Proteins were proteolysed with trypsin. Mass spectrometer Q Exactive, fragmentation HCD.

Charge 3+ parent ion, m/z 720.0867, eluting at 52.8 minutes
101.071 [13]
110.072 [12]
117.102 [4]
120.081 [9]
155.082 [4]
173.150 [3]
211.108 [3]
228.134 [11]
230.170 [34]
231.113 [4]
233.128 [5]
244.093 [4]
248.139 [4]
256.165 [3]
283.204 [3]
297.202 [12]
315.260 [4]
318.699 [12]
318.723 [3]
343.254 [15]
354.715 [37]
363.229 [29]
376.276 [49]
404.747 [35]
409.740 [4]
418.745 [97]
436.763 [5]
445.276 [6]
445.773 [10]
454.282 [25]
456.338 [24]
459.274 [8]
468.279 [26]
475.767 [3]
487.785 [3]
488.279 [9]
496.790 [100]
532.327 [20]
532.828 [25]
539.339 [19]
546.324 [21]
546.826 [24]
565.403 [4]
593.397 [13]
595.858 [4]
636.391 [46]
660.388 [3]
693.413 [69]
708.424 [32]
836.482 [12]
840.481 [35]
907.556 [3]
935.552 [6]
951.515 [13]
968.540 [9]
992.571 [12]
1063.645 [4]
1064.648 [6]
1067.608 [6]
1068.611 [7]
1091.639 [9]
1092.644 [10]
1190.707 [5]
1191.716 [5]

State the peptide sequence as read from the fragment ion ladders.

At charge 3+, a precursor m/z of 720.0867 gives a neutral mass of 2157.238 Da.

y ladder as read from the C-terminus, with water plus a proton (19.018) as the base:
y1 376.276: +357.258 = K(+229.16)
y2 539.339: +163.063 = Y
y3 636.391: +97.052 = P
y4 693.413: +57.022 = G
y5 840.481: +147.068 = F
y6 968.540: +128.059 = Q
y7 1067.608: +99.068 = V
Remaining mass between the last y ion and MH+: 1090.64 = a stretch of undetermined residues

b ladder from the N-terminus, baseline proton = 1.007:
b1 343.254: +342.247 = L/I with the terminal +229.16
b2 456.338: +113.084 = L/I
b3 593.397: +137.059 = H
b4 708.424: +115.027 = D
b5 836.482: +128.058 = Q
b6 935.552: +99.070 = V
b7 992.571: +57.019 = G
b8 1091.639: +99.068 = V
b9 1190.707: +99.068 = V

This spectrum was matched to [+229.1629]-LLHDQVGVVQFGPYK[+229.1629], which has a computed mass of 2157.235 Da. The ladders do not distinguish L from I.

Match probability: 0.99
Peak identities: {"immonium Q": 101.071, "immonium H": 110.072, "immonium F": 120.081, "int GP": 155.082, "int QV": 228.134, "whole tag": 230.170, "int DQ": 244.093, "int VGV": 256.165, "b3++": 297.202, "a1": 315.260, "y3++": 318.699, "b1": 343.254, "b4++": 354.715, "y1": 376.276, "b5-H2O++": 409.740, "b5++": 418.745, "b2": 456.338, "b6-H2O++": 459.274, "b6++": 468.279, "b7-H2O++": 487.785, "b7-NH3++": 488.279, "b7++": 496.790, "y2": 539.339, "b8++": 546.324, "b8++ isotope": 546.826, "a3": 565.403, "b3": 593.397, "b9++": 595.858, "y3": 636.391, "y4": 693.413, "b4": 708.424, "b5": 836.482, "y5": 840.481, "a6": 907.556, "b6": 935.552, "y6-NH3": 951.515, "y6": 968.540, "b7": 992.571, "a8": 1063.645, "a8 isotope": 1064.648, "y7": 1067.608, "y7 isotope": 1068.611, "b8": 1091.639, "b8 isotope": 1092.644, "b9": 1190.707, "b9 isotope": 1191.716}